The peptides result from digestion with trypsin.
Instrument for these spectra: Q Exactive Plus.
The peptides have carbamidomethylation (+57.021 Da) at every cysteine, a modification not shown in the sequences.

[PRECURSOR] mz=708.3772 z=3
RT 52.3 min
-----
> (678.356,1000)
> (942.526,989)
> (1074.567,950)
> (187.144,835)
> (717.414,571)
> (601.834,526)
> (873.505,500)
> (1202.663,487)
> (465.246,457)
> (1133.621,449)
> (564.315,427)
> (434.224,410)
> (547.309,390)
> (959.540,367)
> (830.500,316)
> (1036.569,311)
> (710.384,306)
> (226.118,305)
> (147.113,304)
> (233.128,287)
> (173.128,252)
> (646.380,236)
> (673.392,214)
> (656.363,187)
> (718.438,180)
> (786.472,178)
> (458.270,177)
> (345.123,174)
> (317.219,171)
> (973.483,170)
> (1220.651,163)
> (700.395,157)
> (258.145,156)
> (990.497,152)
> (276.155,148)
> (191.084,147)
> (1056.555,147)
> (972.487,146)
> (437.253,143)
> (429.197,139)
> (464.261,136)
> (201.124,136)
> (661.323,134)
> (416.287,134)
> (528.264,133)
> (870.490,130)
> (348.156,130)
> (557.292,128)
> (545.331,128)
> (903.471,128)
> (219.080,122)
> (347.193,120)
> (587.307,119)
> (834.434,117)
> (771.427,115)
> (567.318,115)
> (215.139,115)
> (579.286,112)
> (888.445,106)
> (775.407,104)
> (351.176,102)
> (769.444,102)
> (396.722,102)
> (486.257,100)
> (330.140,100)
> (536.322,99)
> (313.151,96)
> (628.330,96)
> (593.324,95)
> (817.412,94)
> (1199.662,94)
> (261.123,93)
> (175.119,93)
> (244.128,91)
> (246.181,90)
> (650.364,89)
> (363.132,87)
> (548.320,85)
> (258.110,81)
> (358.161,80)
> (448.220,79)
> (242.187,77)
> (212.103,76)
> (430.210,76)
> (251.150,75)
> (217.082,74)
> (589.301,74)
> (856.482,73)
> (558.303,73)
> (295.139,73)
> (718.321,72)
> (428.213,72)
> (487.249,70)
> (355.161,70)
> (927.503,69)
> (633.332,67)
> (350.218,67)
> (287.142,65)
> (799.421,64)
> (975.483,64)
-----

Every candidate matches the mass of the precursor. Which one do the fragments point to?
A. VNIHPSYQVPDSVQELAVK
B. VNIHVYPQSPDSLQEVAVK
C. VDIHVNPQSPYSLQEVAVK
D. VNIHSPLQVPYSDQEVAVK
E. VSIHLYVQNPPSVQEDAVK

The answer is C, VDIHVNPQSPYSLQEVAVK. A count of matched b and y ions gives 7 for A, 10 for B, 20 for C, 8 for D and 5 for E.

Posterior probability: 0.99
Assigned peaks: 678.356 = b6, 873.505 = y8, 465.246 = b4, 1133.621 = y10, 564.315 = b5, 1036.569 = y9, 147.113 = y1, 233.128 = b4(2+), 673.392 = y6, 656.363 = y6-NH3, 786.472 = y7, 317.219 = y3, 973.483 = b9-NH3, 1220.651 = y11, 990.497 = b9, 972.487 = b9-H2O, 437.253 = y8(2+), 464.261 = int. IHVN, 416.287 = y4, 348.156 = int. SPY, 545.331 = y5, 903.471 = b8, 567.318 = y10(2+), 775.407 = b7, 351.176 = int. HVN, 769.444 = y7-NH3, 536.322 = a5, 313.151 = int. PQS, 246.181 = y2, 650.364 = a6, 589.301 = int. PYSLQ, 856.482 = y8-NH3, 558.303 = y10-H2O(2+), 295.139 = int. PQS-H2O, 428.213 = int. QEVA, 350.218 = int. IHV
Probably co-isolated: TLKDEIAVLSAEK, charge 2, m/z 708.90; its peaks: 215.139 = b2, 276.155 = y2, 347.193 = y3, 434.224 = y4, 547.309 = y5, 587.307 = b5, 646.380 = y6, 717.414 = y7, 771.427 = b7, 830.500 = y8, 870.490 = b8, 959.540 = y9, 1074.567 = y10, 1202.663 = y11